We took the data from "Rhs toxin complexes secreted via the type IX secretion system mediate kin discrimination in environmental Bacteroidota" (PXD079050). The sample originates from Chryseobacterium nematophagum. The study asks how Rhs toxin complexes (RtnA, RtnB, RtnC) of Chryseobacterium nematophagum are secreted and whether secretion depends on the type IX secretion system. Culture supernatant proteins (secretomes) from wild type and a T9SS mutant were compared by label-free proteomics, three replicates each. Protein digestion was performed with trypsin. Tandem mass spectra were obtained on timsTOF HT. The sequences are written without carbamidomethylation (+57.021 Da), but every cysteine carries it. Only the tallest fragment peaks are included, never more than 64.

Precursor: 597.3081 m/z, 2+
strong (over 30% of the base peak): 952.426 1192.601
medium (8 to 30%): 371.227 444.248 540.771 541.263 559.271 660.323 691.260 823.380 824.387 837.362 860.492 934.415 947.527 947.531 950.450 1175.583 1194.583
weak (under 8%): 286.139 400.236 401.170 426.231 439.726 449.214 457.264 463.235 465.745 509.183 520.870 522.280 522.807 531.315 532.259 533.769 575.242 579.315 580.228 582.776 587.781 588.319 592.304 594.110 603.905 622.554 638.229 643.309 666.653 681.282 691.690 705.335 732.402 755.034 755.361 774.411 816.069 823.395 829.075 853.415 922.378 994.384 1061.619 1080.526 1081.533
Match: LKQ(deam)YTDEAPK (99%)
Modifications: deamidation on Q3; Calculated monoisotopic mass: 1192.5976 Da; Error: +3.4 ppm; Matched intensity: 36%; Protein match: OmpH family outer membrane protein (D1631_04805, A0A3M7LE65)
Peaks accounted for:
| m/z | ion |
|---|---|
| 371.227 | b3 |
| 426.231 | y4-H2O |
| 444.248 | y4 |
| 532.259 | y9-NH3²⁺ |
| 540.771 | y9²⁺ |
| 541.263 | y5-H2O |
| 559.271 | y5 |
| 660.323 | y6 |
| 823.380 | y7 |
| 934.415 | y8-H2O |
| 950.450 | b8 |
| 952.426 | y8 |
| 1080.526 | y9 |
| 1081.533 | y9 13C |